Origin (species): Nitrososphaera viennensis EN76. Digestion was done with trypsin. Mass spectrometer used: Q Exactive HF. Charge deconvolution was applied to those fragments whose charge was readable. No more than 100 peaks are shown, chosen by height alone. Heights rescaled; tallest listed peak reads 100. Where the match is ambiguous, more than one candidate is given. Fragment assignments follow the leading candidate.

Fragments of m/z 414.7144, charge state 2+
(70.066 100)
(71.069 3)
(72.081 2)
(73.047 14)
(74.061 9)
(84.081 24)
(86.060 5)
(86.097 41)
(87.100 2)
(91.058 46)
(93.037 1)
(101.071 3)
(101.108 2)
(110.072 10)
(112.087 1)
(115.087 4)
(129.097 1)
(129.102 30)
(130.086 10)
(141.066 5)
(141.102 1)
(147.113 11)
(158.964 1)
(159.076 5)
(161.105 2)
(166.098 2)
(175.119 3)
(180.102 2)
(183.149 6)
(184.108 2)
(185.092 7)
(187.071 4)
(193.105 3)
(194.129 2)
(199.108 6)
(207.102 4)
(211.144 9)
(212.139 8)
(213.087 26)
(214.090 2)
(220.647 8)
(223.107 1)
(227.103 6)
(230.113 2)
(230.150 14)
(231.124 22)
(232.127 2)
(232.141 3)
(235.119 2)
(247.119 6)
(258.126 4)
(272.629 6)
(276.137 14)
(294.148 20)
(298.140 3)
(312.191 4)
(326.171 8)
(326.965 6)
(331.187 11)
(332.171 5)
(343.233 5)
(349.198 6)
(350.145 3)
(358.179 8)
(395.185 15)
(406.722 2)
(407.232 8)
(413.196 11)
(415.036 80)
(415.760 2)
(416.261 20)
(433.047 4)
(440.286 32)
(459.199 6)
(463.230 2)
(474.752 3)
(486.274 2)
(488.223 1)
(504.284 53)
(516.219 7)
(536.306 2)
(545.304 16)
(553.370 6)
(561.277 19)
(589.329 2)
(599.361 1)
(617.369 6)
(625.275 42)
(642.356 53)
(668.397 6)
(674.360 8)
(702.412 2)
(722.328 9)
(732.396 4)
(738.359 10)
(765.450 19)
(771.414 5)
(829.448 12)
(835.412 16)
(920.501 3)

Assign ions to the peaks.
70.07 imm P; 71.07 imm P isotope; 86.10 imm L/I; 87.10 imm L/I isotope; 112.09 imm R-17; 159.08 a2; 175.12 y1; 187.07 b2; 232.14 y2; 298.14 PEA internal; 545.30 y5; 642.36 y6

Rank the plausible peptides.
ADPEAIGR
P(correct): 0.85

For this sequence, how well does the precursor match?
The theoretical m/z is 414.7141, which gives an error of +0.6 ppm.

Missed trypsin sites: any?
It has none.

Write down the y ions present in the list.
y1, y2, y5 and y6.